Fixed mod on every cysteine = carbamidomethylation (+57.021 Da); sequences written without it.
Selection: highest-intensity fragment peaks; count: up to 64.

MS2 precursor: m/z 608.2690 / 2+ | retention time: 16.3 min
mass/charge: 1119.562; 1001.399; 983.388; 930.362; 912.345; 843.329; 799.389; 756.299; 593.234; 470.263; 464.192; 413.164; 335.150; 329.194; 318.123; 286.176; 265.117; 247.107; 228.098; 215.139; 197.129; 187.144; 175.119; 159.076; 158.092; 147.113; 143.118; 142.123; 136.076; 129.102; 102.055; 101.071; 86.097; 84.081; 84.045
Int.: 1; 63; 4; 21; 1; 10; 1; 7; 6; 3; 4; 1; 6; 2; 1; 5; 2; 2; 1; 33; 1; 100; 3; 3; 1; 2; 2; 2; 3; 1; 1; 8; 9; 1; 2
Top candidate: TIASSYEECR
Reliability: very high, 99%
Mods: only the fixed ones
Formula: C49H78N14O20S
Calculated monoisotopic mass: 1214.5238 Da
Intensity explained: 91%
Bond coverage: 8 of 9
Order taken from the database: T1-I2
Marked peaks: a2 = 187.144, y8 = 1001.399, b2 = 215.139, y7 = 930.362, y6 = 843.329, immonium L/I = 86.097, y5 = 756.299, y4 = 593.234, y2 = 335.150, b3 = 286.176, y3 = 464.192, y8-18 = 983.388, y1 = 175.119, immonium Y = 136.076, int. AS = 159.076, immonium E-18 = 84.045, y2-17 = 318.123, y7-18 = 912.345, y6-18(2+) = 413.164, b2-18 = 197.129, immonium E = 102.055, y1-17 = 158.092

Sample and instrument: Species of origin: Homo sapiens. Recorded for this sample: run type: fraction series; strain: Hep3B; material: cells; health: hepatocellular carcinoma; method: Q Exactive, data-dependent LC-MS/MS; fraction: fraction 16. The peptide ions were fragmented by HCD.